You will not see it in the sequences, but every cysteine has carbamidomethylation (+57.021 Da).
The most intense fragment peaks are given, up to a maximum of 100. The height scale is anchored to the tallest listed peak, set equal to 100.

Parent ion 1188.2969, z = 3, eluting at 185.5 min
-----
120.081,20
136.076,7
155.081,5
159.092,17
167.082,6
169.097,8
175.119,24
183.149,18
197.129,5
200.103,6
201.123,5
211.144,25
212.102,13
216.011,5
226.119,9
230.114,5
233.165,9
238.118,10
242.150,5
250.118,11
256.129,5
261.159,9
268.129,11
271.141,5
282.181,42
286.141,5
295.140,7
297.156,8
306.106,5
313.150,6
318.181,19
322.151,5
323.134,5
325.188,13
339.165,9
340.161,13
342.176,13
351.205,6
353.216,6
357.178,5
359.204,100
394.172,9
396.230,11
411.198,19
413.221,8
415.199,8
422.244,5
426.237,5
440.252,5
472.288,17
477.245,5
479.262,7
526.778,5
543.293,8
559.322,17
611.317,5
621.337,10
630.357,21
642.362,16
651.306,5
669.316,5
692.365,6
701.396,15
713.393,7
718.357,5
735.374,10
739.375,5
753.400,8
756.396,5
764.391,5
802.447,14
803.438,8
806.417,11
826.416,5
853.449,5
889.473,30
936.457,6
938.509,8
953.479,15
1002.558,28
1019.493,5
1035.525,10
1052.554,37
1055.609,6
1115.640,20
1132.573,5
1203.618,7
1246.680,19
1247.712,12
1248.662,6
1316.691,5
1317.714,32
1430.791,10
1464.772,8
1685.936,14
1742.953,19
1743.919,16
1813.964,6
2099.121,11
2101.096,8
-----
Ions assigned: 359.204 [y(3)]; 282.181 [internal PLA]; 1052.554 [b(10)]; 1317.714 [y(13)]; 889.473 [y(9)]; 1002.558 [y(10)]; 211.144 [internal PL]; 175.119 [y(1)]; 630.357 [y(6)]; 120.081 [F immonium]; 1115.640 [y(11)]; 318.181 [internal AFV]; 1246.680 [y(12)]; 1742.953 [y(18)]; 411.198 [b(4)]; 183.149 [internal PL-CO]; 559.322 [y(5)]; 472.288 [y(4)]; 642.362 [internal PNIAFV]; 953.479 [b(9)]; 701.396 [y(7)]; 802.447 [y(8)]; 1685.936 [y(17)]; 325.188 [internal PNI]; 340.161 [b(3)]; 342.176 [y(3)-NH3]; 212.102 [b(2)]; 806.417 [b(8)]; 268.129 [internal PST-H2O]; 2099.121 [y(22)]; 1430.791 [y(14)]; 735.374 [b(7)]; 1035.525 [b(10)-NH3]; 238.118 [internal PGT-H2O]; 621.337 [internal PQAPNI]; 394.172 [b(4)-NH3]; 226.119 [internal PQ]; 297.156 [internal PQA]; 543.293 [internal PNIAF]; 169.097 [internal AP]; 1464.772 [b(14)]; 413.221 [internal PLAM]; 936.457 [b(9)-NH3]; 1813.964 [y(19)]; 351.205 [y(7)++]; 200.103 [internal QA]; 313.150 [internal GPGT]; 1132.573 [b(11)-NH3]; 286.141 [internal PST]; 256.129 [internal PGT]; 323.134 [b(3)-NH3]; 357.178 [internal PSTA]; 201.123 [internal IS]; 1316.691 [b(13)-NH3]; 440.252 [internal PGTIA]; 322.151 [b(3)-H2O]; 230.114 [internal TAG]; 718.357 [b(7)-NH3]; 197.129 [internal VP]; 155.081 [internal GP]
First choice: NPQAPNIAFVPLAMPSTAGPGTIAMIISTAASIPSR (0.99)
PTMs: none; Elemental formula: C158H260N42O47S2; Theoretical neutral mass: 3561.8687 Da; Explained intensity: 76%; Bond coverage: 24 of 35; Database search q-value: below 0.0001; Source protein: UPF0056 inner membrane protein (marC, B4ETK1); Observed mass: 3561.869 Da

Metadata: Species listed for the study: Candida albicans and Proteus mirabilis HI4320. Conditions of this sample: strain: HI4320; medium: KBM cell culture medium; treatment: none (unconditioned medium); time: 5 h. Enzyme used for proteolysis: trypsin. The data come from Q Exactive HF.